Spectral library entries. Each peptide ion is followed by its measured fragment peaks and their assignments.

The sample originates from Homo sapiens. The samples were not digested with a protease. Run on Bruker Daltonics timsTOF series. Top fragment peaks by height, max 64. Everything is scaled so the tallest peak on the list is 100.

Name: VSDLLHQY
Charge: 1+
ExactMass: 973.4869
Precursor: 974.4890
x: [255.166, 266.120, 292.120, 293.111, 303.599, 306.084, 310.958, 311.162, 316.146, 364.235, 368.243, 379.195, 397.027, 406.831, 409.294, 410.435, 411.220, 415.219, 429.186, 441.264, 447.189, 448.201, 454.202, 479.257, 483.279, 489.165, 492.283, 500.297, 502.123, 528.288, 532.245, 560.281, 581.322, 594.289, 601.735, 607.351, 620.338, 623.297, 637.360, 665.354, 668.157, 673.361, 682.384, 682.713, 688.752, 694.354, 696.276, 725.181, 775.397, 793.246, 793.411, 799.493, 812.430, 849.409, 875.215, 875.416, 894.186, 940.464, 956.463, 976.322, 976.886, 977.696, 978.792, 984.043]
height: [12, 8, 7, 15, 3, 6, 4, 6, 7, 5, 5, 9, 3, 2, 4, 3, 10, 15, 14, 7, 74, 6, 7, 5, 4, 5, 9, 6, 2, 13, 2, 15, 10, 7, 4, 7, 14, 7, 51, 100, 4, 15, 21, 2, 4, 2, 3, 7, 12, 7, 82, 8, 18, 8, 3, 10, 7, 9, 20, 8, 8, 1, 5, 7]
ann: [null, "int HQ", null, null, null, null, null, null, "int SDL", "int LLH", null, null, null, null, null, null, null, "b4", "y3-H2O", null, "y3", null, null, "int DLLH", null, null, "int LLHQ", "a5", null, "b5", null, "y4", null, null, null, null, null, null, "a6", "b6", null, "y5", null, null, null, null, null, null, "b7-H2O", null, "b7", null, null, null, null, "y7", null, null, "precursor-H2O", null, null, null, null, null]
Reliability: 99%

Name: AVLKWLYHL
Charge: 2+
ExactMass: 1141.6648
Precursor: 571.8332
x: [242.179, 269.153, 272.162, 284.099, 414.207, 428.262, 430.240, 431.991, 432.221, 442.204, 457.269, 463.229, 478.278, 492.295, 506.782, 515.294, 519.653, 527.300, 541.320, 545.306, 546.300, 580.353, 582.469, 591.324, 598.370, 600.291, 601.242, 619.315, 624.659, 633.351, 655.340, 659.382, 665.399, 676.409, 683.449, 683.727, 700.394, 700.964, 704.413, 711.449, 712.443, 713.372, 716.394, 728.373, 731.384, 747.402, 756.374, 761.429, 796.449, 803.499, 813.457, 823.536, 841.469, 842.462, 846.511, 846.627, 856.490, 859.478, 874.519, 958.552, 969.498, 972.560, 1125.634, 1142.668]
height: [5, 17, 4, 5, 10, 12, 6, 3, 32, 3, 4, 4, 5, 4, 4, 6, 3, 4, 5, 16, 4, 4, 4, 17, 10, 7, 5, 9, 3, 5, 5, 4, 4, 5, 7, 3, 5, 3, 15, 23, 6, 9, 4, 19, 100, 7, 4, 9, 6, 6, 16, 5, 29, 11, 6, 4, 4, 83, 13, 5, 5, 95, 10, 95]
ann: [null, null, null, null, "y3-H2O", "int LKW", "y6^2+", null, "y3", null, null, "int WLY", "y7-NH3^2+", null, null, null, null, "y4-H2O", null, "y4", "y4 isotope", "b5-H2O", null, "int KWLY", "b5", "int WLYH", null, null, null, null, null, null, null, null, "a6", null, null, null, null, "b6", "b6 isotope", null, null, null, "y5", null, null, null, null, null, null, null, null, "y6-NH3", "a7", null, "b7-H2O", "y6", "b7", null, null, "y7", null, "precursor"]
Reliability: 99%

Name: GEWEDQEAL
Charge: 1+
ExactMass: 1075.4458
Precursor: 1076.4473
x: [317.127, 355.116, 373.134, 414.122, 427.141, 430.156, 431.149, 442.226, 444.166, 456.175, 460.235, 474.188, 484.161, 502.188, 526.239, 528.209, 531.216, 541.213, 545.230, 555.204, 558.239, 559.208, 560.196, 573.219, 595.194, 599.199, 612.242, 613.212, 617.214, 630.252, 634.245, 643.234, 644.290, 670.226, 671.231, 683.270, 688.238, 689.243, 700.252, 710.239, 727.266, 742.260, 743.314, 745.275, 758.321, 759.295, 763.296, 781.264, 799.281, 816.299, 839.297, 846.308, 856.286, 858.392, 874.315, 890.380, 900.330, 910.327, 925.399, 927.329, 945.355, 1042.424, 1058.426, 1078.562]
height: [9, 10, 17, 13, 23, 10, 23, 13, 14, 9, 19, 12, 36, 44, 12, 15, 9, 12, 12, 8, 10, 43, 14, 19, 9, 14, 9, 15, 31, 32, 12, 8, 8, 9, 24, 11, 12, 19, 18, 16, 26, 11, 14, 59, 9, 24, 9, 13, 7, 9, 10, 10, 55, 13, 100, 33, 11, 23, 9, 26, 81, 10, 25, 15]
ann: [null, "int EDQ-H2O", "int EDQ", null, null, null, "int WED", "y4-H2O", "int DQEA", null, "y4", "a4", null, "b4", null, null, null, null, null, null, "y5-NH3", "int WEDQ", "int EWED", null, null, "b5-H2O", null, null, "b5", null, null, null, null, null, null, null, null, null, null, null, "b6-H2O", null, null, "b6", null, null, null, null, null, null, null, "a7", null, null, "b7", "y7", null, null, null, null, "b8", null, "precursor-H2O", null]
Reliability: 99%

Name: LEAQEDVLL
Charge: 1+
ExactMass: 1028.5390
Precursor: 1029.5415
x: [314.163, 329.147, 355.142, 358.193, 370.156, 373.130, 423.151, 427.162, 441.187, 442.225, 444.167, 454.187, 455.175, 457.227, 469.189, 472.196, 484.189, 496.264, 526.217, 537.197, 540.245, 542.232, 543.249, 555.213, 557.268, 566.231, 568.255, 570.309, 571.264, 583.209, 585.282, 605.275, 611.299, 625.295, 627.304, 629.306, 632.303, 639.309, 641.267, 644.290, 650.286, 653.339, 654.295, 656.320, 657.304, 668.274, 671.362, 672.278, 680.257, 681.340, 686.290, 698.361, 714.309, 739.356, 740.347, 757.372, 767.334, 770.394, 785.364, 787.405, 799.378, 871.451, 881.426, 898.444]
height: [11, 12, 11, 10, 7, 8, 6, 11, 6, 20, 27, 7, 10, 32, 9, 13, 32, 15, 10, 8, 13, 12, 26, 18, 13, 11, 11, 9, 28, 10, 6, 9, 9, 8, 10, 6, 8, 9, 14, 9, 9, 6, 21, 38, 7, 10, 7, 32, 6, 9, 85, 9, 6, 11, 23, 29, 17, 11, 100, 7, 17, 9, 8, 35]
ann: ["b3", "int EAQ", null, null, null, "int QED", null, null, null, "b4", "int AQED", null, null, "int EDVL", null, "int QEDV", null, null, null, null, null, null, null, null, null, null, null, "y5-H2O", "b5", null, null, null, null, null, null, null, null, null, null, null, null, null, null, null, null, "b6-H2O", null, null, null, null, "b6", "y6-H2O", null, null, null, "a7", "b7-H2O", "y7-NH3", "b7", "y7", null, null, "b8-NH3", "b8"]
Reliability: 99%

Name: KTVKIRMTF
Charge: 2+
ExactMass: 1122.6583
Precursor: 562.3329
x: [385.195, 415.185, 427.740, 429.743, 432.730, 439.704, 441.242, 441.733, 447.761, 458.289, 484.275, 488.778, 511.248, 553.269, 553.327, 554.311, 557.962, 581.361, 613.287, 623.272, 641.283, 655.386, 658.312, 666.385, 667.353, 707.354, 712.442, 726.483, 751.394, 768.403, 769.381, 779.434, 784.396, 793.426, 795.448, 811.439, 813.477, 824.474, 836.429, 838.438, 846.441, 848.497, 854.459, 864.450, 882.463, 894.515, 910.440, 919.503, 924.472, 940.491, 942.502, 953.535, 958.573, 960.533, 965.502, 977.550, 995.565, 1005.556, 1033.448, 1095.490, 1106.612, 1123.318, 1123.658, 1124.078]
height: [2, 5, 4, 2, 7, 1, 2, 20, 2, 1, 9, 3, 2, 2, 10, 4, 1, 2, 3, 2, 20, 2, 8, 1, 16, 2, 3, 2, 4, 2, 27, 3, 2, 2, 30, 2, 2, 2, 2, 2, 2, 5, 8, 2, 17, 27, 2, 2, 2, 2, 2, 2, 4, 2, 3, 13, 54, 5, 2, 2, 28, 4, 100, 2]
ann: [null, null, null, null, null, null, null, null, "y7^2+", null, null, null, null, null, "precursor-H2O^2+", null, null, null, null, null, null, null, null, null, "y5", null, null, null, null, null, null, null, null, null, "y6", null, null, null, null, null, null, null, null, null, null, "y7", null, null, null, null, null, null, "b8", null, null, "y8-H2O", "y8", null, null, null, null, null, "precursor", null]
Reliability: 99%